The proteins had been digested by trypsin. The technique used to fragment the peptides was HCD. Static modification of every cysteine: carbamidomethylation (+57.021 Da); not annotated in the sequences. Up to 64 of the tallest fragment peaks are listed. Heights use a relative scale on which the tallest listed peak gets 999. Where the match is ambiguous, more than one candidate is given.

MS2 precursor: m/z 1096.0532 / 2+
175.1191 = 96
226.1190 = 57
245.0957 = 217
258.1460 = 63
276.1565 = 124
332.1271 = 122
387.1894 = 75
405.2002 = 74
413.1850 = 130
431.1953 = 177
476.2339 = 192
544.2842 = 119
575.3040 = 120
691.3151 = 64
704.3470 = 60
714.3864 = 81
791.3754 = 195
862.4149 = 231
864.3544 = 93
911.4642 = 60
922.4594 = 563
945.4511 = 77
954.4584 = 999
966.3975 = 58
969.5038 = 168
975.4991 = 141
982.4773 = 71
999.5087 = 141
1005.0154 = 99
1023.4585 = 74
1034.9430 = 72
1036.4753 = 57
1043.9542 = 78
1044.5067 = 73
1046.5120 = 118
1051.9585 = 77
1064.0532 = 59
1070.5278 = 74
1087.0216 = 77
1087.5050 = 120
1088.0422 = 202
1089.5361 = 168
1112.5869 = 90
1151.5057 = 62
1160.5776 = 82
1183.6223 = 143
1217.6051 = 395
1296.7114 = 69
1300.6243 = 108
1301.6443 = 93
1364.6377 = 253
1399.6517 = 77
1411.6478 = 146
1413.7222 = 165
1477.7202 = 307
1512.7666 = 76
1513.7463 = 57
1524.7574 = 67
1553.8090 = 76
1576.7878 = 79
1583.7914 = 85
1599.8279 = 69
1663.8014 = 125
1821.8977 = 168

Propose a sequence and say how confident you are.
- LGIPM[+15.9949]SVLM[+15.9949]GANIASEVAEEK - 0.99

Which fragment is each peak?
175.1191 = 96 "none"
226.1190 = 57 "none"
245.0957 = 217 "int(PM[+15.9949])"
258.1460 = 63 "y2-H2O"
276.1565 = 124 "y2"
332.1271 = 122 "int(PM[+15.9949]S)"
387.1894 = 75 "y3-H2O"
405.2002 = 74 "y3"
413.1850 = 130 "none"
431.1953 = 177 "int(PM[+15.9949]SV)"
476.2339 = 192 "y4"
544.2842 = 119 "none"
575.3040 = 120 "y5"
691.3151 = 64 "int(PM[+15.9949]SVLM[+15.9949])"
704.3470 = 60 "y6"
714.3864 = 81 "b7"
791.3754 = 195 "y7"
862.4149 = 231 "y8"
864.3544 = 93 "none"
911.4642 = 60 "none"
922.4594 = 563 "y18-CH4SO^2+"
945.4511 = 77 "y18-H2O^2+"
954.4584 = 999 "y18^2+"
966.3975 = 58 "none"
969.5038 = 168 "none"
975.4991 = 141 "y9"
982.4773 = 71 "none"
999.5087 = 141 "none"
1005.0154 = 99 "none"
1023.4585 = 74 "none"
1034.9430 = 72 "none"
1036.4753 = 57 "none"
1043.9542 = 78 "none"
1044.5067 = 73 "none"
1046.5120 = 118 "none"
1051.9585 = 77 "none"
1064.0532 = 59 "prec-CH4SO^2+"
1070.5278 = 74 "none"
1087.0216 = 77 "none"
1087.5050 = 120 "none"
1088.0422 = 202 "none"
1089.5361 = 168 "y10"
1112.5869 = 90 "none"
1151.5057 = 62 "none"
1160.5776 = 82 "y11"
1183.6223 = 143 "none"
1217.6051 = 395 "y12"
1296.7114 = 69 "none"
1300.6243 = 108 "none"
1301.6443 = 93 "none"
1364.6377 = 253 "y13"
1399.6517 = 77 "none"
1411.6478 = 146 "none"
1413.7222 = 165 "y14-CH4SO"
1477.7202 = 307 "y14"
1512.7666 = 76 "none"
1513.7463 = 57 "none"
1524.7574 = 67 "none"
1553.8090 = 76 "none"
1576.7878 = 79 "y15"
1583.7914 = 85 "none"
1599.8279 = 69 "y16-CH4SO"
1663.8014 = 125 "none"
1821.8977 = 168 "none"